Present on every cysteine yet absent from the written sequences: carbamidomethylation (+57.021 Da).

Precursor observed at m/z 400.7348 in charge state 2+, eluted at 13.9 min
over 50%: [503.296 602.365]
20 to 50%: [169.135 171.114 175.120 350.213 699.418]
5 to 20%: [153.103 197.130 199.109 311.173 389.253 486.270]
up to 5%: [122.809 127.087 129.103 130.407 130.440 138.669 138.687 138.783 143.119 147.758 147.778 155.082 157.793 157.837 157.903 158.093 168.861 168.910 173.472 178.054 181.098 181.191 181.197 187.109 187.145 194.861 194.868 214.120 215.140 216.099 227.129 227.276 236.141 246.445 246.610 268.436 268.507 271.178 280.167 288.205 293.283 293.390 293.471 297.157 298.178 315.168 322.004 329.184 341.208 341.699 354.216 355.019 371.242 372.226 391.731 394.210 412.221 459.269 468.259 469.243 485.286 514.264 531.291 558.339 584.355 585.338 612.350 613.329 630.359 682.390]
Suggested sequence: TPVNTIR
Estimated confidence: 99%
Other possibilities: none
Modifications: none; Chemical formula: C34H61N11O11; Calculated mass: 799.4552 Da; Share of listed intensity explained: 86%; Protein match: DNA gyrase subunit A (gyrA, Q1PZI6); Position in protein: 771-777; Residues the ladder does not order: none
Peak assignments:
503.296 → y(4)
602.365 → y(5)
169.135 → internal PV-CO
350.213 → y(6)++
699.418 → y(6)
171.114 → a(2)
175.120 → y(1)
389.253 → y(3)
197.130 → internal PV
199.109 → b(2)
486.270 → y(4)-NH3
311.173 → internal PVN
288.205 → y(2)
271.178 → y(2)-NH3
585.338 → y(5)-NH3
485.286 → y(4)-H2O
315.168 → internal VNT
280.167 → b(3)-H2O
216.099 → internal NT
158.093 → y(1)-NH3
412.221 → b(4)
181.098 → b(2)-H2O
298.178 → b(3)
372.226 → y(3)-NH3
584.355 → y(5)-H2O
341.699 → y(6)-NH3++
214.120 → internal VN
394.210 → b(4)-H2O
682.390 → y(6)-NH3
215.140 → internal TI
187.145 → internal TI-CO
297.157 → internal VNT-H2O
329.184 → internal NTI
371.242 → y(3)-H2O
391.731 → precursor-H2O++
341.208 → y(6)-H2O++

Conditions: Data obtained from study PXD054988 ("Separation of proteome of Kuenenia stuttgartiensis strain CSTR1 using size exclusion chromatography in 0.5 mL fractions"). The sample was taken from Candidatus Kuenenia stuttgartensis. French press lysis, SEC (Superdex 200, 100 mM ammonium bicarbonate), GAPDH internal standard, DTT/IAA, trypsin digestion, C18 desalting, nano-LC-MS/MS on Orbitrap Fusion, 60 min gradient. Recorded for this sample: run type: fraction series; strain: CSTR1; material: cell extract; extract: size exclusion fraction F4 (0.5 mL); fraction: F4. The proteins underwent trypsin digestion. Instrument used: Orbitrap Fusion. Fragmentation used: HCD.